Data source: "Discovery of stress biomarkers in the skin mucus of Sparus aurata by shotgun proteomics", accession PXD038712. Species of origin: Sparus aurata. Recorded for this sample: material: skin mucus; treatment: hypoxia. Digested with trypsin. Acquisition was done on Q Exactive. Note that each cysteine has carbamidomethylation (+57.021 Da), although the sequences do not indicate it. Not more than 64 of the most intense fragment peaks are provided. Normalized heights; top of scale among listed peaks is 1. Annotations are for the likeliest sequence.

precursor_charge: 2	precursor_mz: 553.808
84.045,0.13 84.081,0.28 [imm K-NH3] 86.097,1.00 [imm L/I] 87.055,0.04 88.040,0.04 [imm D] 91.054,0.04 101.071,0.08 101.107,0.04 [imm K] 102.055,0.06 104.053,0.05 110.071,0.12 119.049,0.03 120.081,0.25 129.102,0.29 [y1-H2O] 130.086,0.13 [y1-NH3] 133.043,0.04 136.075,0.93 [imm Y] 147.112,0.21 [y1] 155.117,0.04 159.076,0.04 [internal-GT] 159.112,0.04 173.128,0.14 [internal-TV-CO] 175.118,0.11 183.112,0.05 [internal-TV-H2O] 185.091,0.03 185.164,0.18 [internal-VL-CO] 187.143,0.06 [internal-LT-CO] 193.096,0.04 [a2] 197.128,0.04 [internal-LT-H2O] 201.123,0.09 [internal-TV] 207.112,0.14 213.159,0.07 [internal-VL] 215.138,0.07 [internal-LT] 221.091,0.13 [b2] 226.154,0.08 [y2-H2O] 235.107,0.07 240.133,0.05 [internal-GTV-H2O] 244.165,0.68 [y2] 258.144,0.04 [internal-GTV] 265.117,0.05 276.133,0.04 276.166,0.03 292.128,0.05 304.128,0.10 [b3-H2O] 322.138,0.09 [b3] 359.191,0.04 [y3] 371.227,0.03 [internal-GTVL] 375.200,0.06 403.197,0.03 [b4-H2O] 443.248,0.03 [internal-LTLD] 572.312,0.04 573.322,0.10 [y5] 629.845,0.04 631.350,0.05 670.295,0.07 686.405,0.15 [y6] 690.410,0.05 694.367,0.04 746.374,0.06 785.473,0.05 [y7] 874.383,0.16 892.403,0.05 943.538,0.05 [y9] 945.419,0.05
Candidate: YGTVLTLDPK
Conf.: 0.99
Mods: none
Elemental formula: C51H83N11O16
Calculated monoisotopic mass: 1105.6019 Da
Protein: RING-type E3 ubiquitin transferase (trim25, A0A671TF56)
Organism: Sparus aurata
Neutral mass: 1105.601 Da
Order not shown by the fragments: T6-L7
Further peaks fit a co-eluting peptide: YAGFSTCFR [z=2] - y1 175.12, b2 235.11, b3 292.13, y5 670.30, y7 874.38, y8 945.42